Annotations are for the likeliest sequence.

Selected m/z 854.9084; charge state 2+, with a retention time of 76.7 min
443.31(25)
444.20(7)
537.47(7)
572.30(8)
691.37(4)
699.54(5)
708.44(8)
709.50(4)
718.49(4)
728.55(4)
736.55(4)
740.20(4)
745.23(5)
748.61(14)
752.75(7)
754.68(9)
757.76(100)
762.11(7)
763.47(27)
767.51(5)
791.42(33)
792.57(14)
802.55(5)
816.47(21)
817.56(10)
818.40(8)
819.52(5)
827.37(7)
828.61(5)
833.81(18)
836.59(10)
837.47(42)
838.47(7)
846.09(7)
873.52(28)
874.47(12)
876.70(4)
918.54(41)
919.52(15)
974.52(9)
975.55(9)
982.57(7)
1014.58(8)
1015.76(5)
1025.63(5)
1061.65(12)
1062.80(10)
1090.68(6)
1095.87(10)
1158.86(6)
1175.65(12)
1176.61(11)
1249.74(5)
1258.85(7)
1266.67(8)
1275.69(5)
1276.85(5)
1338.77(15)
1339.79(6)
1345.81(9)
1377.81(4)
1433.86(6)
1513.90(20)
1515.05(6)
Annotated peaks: y(4) = 443.31, y(4) 13C = 444.20, y(5) = 572.30, b(6)-NH3 = 718.49, y(7) = 816.47, y(7) 13C = 817.56, b(7) = 836.59, parent-H2O 2+ = 846.09, y(8) = 873.52, y(8) 13C = 874.47, y(9) = 974.52, y(10) = 1061.65, y(10) 13C = 1062.80, y(11) = 1175.65, b(11)-NH3 = 1249.74, b(11) = 1266.67, y(12) = 1338.77, y(12) 13C = 1339.79
Putative IDs:
1. IAWYNSTGPFEGPNR (0.99)
Mods: none
Mass error: +1.0 ppm
Intensity explained: 28%
Cleavages seen: 8 of 14
Neutral mass: 1707.802 Da
Termini: one end was not made by the enzyme

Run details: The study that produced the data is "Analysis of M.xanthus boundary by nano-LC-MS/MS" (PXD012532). Sample species: Myxococcus xanthus DK 1622. Experimental condition: strain: DK1622; material: colony cells from interaction zone; medium: CTT agar (1.5%); pairing: wild type with wild type (non-boundary); genotype: wild type. The peptides result from digestion with trypsin. Instrument: LTQ Orbitrap Velos, CID. MS2 resolution: low (0.5 m/z tolerance).